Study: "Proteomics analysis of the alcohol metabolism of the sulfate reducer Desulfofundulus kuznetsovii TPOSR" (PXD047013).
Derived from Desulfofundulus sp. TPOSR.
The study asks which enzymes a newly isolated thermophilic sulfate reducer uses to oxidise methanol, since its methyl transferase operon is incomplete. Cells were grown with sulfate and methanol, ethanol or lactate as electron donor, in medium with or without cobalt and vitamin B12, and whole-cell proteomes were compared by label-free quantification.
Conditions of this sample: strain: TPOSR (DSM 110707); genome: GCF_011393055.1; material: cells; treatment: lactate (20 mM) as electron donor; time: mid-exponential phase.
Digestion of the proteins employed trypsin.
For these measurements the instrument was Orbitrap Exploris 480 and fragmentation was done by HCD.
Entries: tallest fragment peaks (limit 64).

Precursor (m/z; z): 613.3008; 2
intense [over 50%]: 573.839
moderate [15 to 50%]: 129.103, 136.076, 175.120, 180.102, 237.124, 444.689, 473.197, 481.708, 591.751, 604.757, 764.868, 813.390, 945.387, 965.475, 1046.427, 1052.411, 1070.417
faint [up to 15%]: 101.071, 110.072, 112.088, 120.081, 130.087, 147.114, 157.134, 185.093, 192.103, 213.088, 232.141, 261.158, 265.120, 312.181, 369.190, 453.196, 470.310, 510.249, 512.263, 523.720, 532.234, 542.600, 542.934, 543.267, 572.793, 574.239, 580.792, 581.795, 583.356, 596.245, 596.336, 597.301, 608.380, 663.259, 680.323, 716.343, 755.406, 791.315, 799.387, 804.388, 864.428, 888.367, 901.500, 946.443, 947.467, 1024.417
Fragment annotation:
- y(1)+ +K, 147.11
- y(2)+ +N, 261.16
- y(7)+, 864.43
- y(8)+ +T, 965.48
- y(1)-H2O+, 129.10
- y(1)-NH3+, 130.09
- y(8)-H2O+, 947.47
- imm(F), 120.08
Putative peptide: IM(ox)TNDFNLNK
Confidence in the match: highly likely
Close rivals: -
Modifications: oxidation on M2
Chemical formula: C52H84N14O18S
Theoretical neutral mass: 1224.5809 Da
Mass error: +5.0 ppm
Share of listed intensity explained: 11%
Backbone bonds with an ion: 4 of 9